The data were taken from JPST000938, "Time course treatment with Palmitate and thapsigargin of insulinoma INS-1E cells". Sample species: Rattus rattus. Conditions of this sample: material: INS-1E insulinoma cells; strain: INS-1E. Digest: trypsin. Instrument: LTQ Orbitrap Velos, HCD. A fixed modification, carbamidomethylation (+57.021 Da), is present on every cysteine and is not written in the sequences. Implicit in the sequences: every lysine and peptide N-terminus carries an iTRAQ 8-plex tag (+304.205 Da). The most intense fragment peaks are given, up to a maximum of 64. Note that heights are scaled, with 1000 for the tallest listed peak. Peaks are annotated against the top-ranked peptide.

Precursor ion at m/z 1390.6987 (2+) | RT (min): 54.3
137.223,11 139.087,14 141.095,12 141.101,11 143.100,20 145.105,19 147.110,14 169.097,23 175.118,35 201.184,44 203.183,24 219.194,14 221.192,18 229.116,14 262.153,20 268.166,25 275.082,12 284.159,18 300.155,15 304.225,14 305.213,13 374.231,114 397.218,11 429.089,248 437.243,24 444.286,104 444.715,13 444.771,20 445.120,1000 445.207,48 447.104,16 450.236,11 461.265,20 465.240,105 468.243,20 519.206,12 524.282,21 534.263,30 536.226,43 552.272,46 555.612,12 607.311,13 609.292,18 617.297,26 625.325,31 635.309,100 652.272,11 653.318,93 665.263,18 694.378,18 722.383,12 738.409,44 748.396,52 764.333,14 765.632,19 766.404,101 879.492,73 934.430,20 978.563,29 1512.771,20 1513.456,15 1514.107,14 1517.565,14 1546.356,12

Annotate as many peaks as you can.
y1 (175.118) | y2 (262.153) | internal PAV (268.166) | internal AVE (300.155) | tag ion (305.213) | a1 (437.243) | b1 (465.240) | internal PAVEA (468.243) | y4-NH3 (519.206) | a2 (524.282) | b2-H2O (534.263) | y4 (536.226) | b2 (552.272) | y11²⁺ (617.297) | a3 (625.325) | b3-H2O (635.309) | b3 (653.318) | y5 (665.263) | a4 (738.409) | b4-H2O (748.396) | y6 (764.333) | b4 (766.404) | b5 (879.492) | y8 (934.430) | b6 (978.563)

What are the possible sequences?
- CSTLLVVGDNSPAVEAVVECNSR: almost certain

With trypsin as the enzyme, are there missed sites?
Missed sites: 0.

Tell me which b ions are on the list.
b1, b2, b3, b4, b5 and b6.

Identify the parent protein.
Protein NDRG3 (Ndrg3, Q6AYR2, Rattus norvegicus), residues 254 to 276; the same sequence is also encoded elsewhere (other genes: 2).

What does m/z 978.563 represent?
At m/z 978.563: b6, corresponding to the first 6 residues (CSTLLV), charge 1+.